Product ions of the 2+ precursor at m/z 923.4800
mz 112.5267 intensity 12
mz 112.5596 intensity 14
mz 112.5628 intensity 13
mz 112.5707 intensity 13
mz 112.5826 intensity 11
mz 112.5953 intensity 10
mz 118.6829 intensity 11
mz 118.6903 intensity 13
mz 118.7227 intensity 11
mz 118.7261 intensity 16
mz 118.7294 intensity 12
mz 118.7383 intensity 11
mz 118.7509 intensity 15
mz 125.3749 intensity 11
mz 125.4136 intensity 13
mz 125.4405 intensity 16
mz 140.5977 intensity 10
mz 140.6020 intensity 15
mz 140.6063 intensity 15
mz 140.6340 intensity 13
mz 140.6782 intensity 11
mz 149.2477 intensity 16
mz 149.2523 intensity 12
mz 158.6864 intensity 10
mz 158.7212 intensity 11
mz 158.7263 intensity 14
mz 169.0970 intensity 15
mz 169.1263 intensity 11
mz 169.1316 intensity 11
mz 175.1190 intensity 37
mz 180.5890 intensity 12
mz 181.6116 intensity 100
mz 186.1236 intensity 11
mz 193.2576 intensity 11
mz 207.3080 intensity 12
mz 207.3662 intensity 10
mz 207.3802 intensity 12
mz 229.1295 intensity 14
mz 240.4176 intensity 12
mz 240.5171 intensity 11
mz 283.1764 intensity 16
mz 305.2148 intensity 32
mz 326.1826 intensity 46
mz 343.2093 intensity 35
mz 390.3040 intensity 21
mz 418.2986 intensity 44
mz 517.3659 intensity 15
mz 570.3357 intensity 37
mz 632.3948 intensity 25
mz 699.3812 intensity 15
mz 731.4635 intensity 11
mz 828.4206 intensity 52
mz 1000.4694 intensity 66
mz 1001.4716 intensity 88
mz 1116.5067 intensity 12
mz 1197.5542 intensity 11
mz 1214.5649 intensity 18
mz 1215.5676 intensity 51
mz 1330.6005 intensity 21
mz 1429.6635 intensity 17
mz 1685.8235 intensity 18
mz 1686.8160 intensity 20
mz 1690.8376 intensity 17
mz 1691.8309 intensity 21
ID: [+304.2071]-LVDVDGDEEAGVPAR, secure
Modified residues: a TMTpro tag on the N-terminus
Intensity explained: 35%
Bond coverage: 10 of 14
Protein match: Isoform 3 of RasGAP-activating-like protein 1 (RASAL1, O95294-3)
Protein's organism: Homo sapiens
Observed mass: 1844.945 Da
Fragment ions: y10 at 1000.4694, y8 at 828.4206, y3-NH3 at 326.1826, b1 at 418.2986, y1 at 175.1190, y6 at 570.3357, y3 at 343.2093, whole tag at 305.2148, b3 at 632.3948, a1 at 390.3040, y12 at 1214.5649, y7 at 699.3812, b2 at 517.3659, y2-NH3 at 229.1295, b4 at 731.4635

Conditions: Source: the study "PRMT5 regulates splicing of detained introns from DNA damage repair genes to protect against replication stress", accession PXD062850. Species of origin: Homo sapiens. Cleavage enzyme: trypsin. Fragment spectra were generated by HCD and measured on Orbitrap Eclipse.